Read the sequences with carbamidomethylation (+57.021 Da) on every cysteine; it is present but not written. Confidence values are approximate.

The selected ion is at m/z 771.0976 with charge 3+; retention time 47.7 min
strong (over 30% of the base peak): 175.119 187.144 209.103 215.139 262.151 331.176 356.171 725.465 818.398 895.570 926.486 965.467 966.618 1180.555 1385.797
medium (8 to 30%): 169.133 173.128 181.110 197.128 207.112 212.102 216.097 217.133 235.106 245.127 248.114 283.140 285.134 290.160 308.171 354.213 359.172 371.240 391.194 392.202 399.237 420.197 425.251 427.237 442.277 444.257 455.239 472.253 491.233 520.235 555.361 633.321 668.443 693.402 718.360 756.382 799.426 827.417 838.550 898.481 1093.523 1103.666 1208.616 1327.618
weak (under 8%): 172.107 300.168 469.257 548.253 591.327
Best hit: GGPFLFHAVPGQHAGLGIIAPVR, 0.99
Elemental formula: C109H167N31O25; Mass error: -1.7 ppm; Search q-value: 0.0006; From protein: Protein ZAR1-like 1.S (zar1l.S, A0A1L8HBI7); Position in protein: 108-130; Protein's organism: Xenopus laevis; Measured neutral mass: 2310.271 Da; Stretches of unproven order: G1-P3, F6-H7, P10-Q12, H13-A14, P21-V22
Fragment ions:
169.133 VP-CO internal
175.119 y(1)
181.110 HA-CO internal
197.128 VP internal
209.103 HA internal
212.102 b(3)
217.133 PF-CO internal
245.127 PF internal
283.140 PGQ internal
285.134 FH internal
308.171 HAV internal
331.176 a(4)
354.213 y(3)-NH3
356.171 FHA internal
359.172 b(4)
371.240 y(3)
420.197 PGQH internal
425.251 y(4)-NH3
442.277 y(4)
444.257 a(5)
455.239 FHAV internal
469.257 LFHA internal
472.253 b(5)
491.233 PGQHA internal
548.253 PGQHAG internal
555.361 y(5)
668.443 y(6)
693.402 y(14)++
725.465 y(7)
756.382 b(7)
799.426 a(8)
827.417 b(8)
838.550 y(8)
895.570 y(9)
926.486 b(9)
1103.666 y(11)
1208.616 b(12)
1385.797 y(14)

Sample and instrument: The sample derives from Xenopus laevis. The digesting enzyme was trypsin. MS instrument: Q Exactive.